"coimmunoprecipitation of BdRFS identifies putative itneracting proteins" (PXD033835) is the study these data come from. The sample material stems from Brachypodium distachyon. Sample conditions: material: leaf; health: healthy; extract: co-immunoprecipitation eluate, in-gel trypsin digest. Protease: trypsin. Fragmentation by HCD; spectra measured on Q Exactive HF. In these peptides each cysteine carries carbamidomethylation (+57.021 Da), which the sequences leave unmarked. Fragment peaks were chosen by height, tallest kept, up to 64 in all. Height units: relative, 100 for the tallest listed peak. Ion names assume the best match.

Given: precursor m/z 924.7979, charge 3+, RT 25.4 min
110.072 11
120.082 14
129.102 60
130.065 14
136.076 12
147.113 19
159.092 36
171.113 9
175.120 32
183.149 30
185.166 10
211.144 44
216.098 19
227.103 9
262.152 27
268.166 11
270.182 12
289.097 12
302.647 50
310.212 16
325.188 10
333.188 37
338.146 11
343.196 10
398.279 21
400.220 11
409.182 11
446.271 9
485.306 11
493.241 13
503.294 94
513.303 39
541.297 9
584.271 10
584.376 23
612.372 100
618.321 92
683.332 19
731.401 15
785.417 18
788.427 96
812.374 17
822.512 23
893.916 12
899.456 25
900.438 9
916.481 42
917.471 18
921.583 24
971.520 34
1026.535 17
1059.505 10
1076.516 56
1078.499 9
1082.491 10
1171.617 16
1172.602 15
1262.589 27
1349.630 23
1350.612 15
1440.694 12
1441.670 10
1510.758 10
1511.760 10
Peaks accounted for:
m/z 175.12: y1
m/z 262.15: y2
m/z 333.19: y3
m/z 446.27: y4
m/z 503.29: y5
m/z 618.32: y6
m/z 731.40: y7
m/z 788.43: y8
m/z 916.48: y9
m/z 1076.52: y10
m/z 1262.59: y11
m/z 1349.63: y12
m/z 343.20: b3
m/z 400.22: b4
m/z 513.30: b5
m/z 612.37: b6
m/z 822.51: b8
m/z 921.58: b9
m/z 1510.76: b15
m/z 899.46: y9-NH3
m/z 1059.51: y10-NH3
m/z 325.19: b3-H2O
m/z 485.31: a5
m/z 584.38: a6
m/z 171.11: internal GL
m/z 183.15: internal PL-CO
m/z 211.14: internal PL
m/z 270.18: internal GLV
m/z 289.10: internal CQ
m/z 310.21: internal LVP
m/z 398.28: internal KGLV
m/z 159.09: imm W
m/z 1511.76: b15 iso1
Assignment: VDKGLVPLVGSNDESWCQGLDGLASR - 99%
Formula: C118H190N34O41S | Precursor error: +6.1 ppm | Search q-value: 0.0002 | Protein match: Fructose-bisphosphate aldolase (LOC100836194, I1IN47) | Observed mass: 2771.372 Da